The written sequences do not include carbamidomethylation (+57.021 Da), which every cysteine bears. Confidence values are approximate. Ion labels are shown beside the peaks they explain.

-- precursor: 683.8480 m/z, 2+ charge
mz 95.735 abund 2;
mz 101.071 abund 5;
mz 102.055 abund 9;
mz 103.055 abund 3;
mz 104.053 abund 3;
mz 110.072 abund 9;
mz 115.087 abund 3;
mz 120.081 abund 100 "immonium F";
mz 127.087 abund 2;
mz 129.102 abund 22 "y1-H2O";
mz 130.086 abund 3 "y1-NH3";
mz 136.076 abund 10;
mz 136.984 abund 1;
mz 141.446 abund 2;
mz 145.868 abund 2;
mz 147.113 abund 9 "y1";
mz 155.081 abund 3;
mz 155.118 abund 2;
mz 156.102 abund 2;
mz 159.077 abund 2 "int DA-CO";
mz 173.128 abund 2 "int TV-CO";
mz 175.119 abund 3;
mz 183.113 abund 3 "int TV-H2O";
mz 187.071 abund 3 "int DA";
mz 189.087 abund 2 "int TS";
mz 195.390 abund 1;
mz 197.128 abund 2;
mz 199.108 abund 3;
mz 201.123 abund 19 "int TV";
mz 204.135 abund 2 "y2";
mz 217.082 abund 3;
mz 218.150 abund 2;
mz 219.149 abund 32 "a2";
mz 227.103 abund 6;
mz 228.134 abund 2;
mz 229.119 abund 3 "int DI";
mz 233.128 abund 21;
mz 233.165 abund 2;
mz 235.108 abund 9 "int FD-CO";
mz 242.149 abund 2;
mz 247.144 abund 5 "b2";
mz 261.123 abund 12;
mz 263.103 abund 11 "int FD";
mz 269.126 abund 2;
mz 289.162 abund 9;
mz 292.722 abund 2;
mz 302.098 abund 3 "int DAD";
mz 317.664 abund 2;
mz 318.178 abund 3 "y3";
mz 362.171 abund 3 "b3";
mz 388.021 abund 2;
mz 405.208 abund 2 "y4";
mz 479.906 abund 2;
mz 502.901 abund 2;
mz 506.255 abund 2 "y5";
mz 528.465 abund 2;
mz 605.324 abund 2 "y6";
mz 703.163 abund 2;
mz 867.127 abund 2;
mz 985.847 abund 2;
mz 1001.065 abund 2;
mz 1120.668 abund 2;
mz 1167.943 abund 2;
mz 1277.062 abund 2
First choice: VFDADITVTSNGK
Probability: 0.99
Chemical formula: C59H95N15O22 | Monoisotopic mass: 1365.6776 Da | From protein: Phosphocarrier protein HPr (DYL72_12465, A0A191W2J9) | Location: 28-40 | Organism: Vibrio anguillarum | Neutral mass: 1365.681 Da

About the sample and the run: Taxonomy: Vibrio anguillarum. The proteins underwent trypsin digestion. MS/MS on Q Exactive, fragmentation by HCD.